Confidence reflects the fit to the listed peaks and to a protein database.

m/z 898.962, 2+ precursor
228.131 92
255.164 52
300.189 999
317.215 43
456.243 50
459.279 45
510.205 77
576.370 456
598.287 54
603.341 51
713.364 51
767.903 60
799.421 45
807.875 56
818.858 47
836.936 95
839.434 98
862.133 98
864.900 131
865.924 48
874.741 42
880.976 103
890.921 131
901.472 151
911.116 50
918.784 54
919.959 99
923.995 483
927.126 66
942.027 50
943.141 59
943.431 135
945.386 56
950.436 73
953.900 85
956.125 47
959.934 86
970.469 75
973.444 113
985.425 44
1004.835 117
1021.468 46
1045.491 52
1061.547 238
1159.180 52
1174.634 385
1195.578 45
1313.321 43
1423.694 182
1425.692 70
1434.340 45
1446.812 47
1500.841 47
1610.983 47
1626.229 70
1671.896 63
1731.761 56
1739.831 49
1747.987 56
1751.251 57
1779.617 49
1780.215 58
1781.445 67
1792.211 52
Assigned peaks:
- 317.22: y3 +GIK
- 1061.55: y10
- 1174.63: y11 +I
- 510.21: b4
- 300.19: y3-17
- 839.43: y15-18^2+
- 456.24: int(NIID)
Peptide: TYMNIIDDSSQIVGIK (90%)
Mods: none; Explained intensity: 28%; Backbone bonds with an ion: 4 of 15; Protein match: Arginine--tRNA ligase (CPM_1729, A0A1N5WCI8); Observed mass: 1795.909 Da

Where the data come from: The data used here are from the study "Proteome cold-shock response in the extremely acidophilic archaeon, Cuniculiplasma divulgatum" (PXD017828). Biological source: Cuniculiplasma divulgatum. The study asks how the acidophilic archaeon Cuniculiplasma divulgatum responds to a short cold shock. Triplicate exponential cultures grown at 37 °C were split; one half was placed at 0 °C for 3 h while the other half stayed at 37 °C, and intracellular proteomes were compared by label-free quantification. Cells bead-beaten in ammonium bicarbonate with protease inhibitors; RapiGest denaturation, DTT/iodoacetamide, overnight trypsin digestion; glycophosphorylase B standard spiked; nanoACQUITY UPLC with SYNAPT G2-Si label-free quantification. Sample conditions: strain: S5 (JCM 30642T); material: cells; medium: modified DSMZ medium 88. Enzyme: trypsin.